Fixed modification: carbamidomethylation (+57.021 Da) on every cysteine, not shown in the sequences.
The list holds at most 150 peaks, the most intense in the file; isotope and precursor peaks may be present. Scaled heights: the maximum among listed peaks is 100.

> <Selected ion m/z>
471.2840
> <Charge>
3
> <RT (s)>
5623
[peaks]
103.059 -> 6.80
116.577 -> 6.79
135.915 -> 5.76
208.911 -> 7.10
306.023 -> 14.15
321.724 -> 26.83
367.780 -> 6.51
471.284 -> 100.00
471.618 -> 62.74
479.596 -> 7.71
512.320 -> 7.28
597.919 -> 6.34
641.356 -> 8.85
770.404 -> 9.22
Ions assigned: 321.724 (y5²⁺) | 512.320 (b4) | 641.356 (b5) | 770.404 (b6) | 471.284 (precursor³⁺) | 471.618 (precursor³⁺ M+1)
Peptide call: LRIEEEIRVVR
Posterior probability: 0.90
Modifications: none | Precursor mass error: -0.4 ppm | Taxon: Homo sapiens

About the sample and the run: Biological source: Homo sapiens. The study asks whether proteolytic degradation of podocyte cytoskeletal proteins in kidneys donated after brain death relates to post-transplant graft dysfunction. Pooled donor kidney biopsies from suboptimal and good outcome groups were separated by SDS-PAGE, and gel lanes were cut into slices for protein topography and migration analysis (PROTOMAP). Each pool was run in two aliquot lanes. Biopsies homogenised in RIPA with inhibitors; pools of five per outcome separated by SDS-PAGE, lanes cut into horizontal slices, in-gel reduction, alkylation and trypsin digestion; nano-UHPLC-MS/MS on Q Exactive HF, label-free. Recorded for this sample: run type: fraction series; material: kidney cortex biopsy, pooled; fraction: gel slice 03. The digesting enzyme was trypsin. The data come from Q Exactive HF.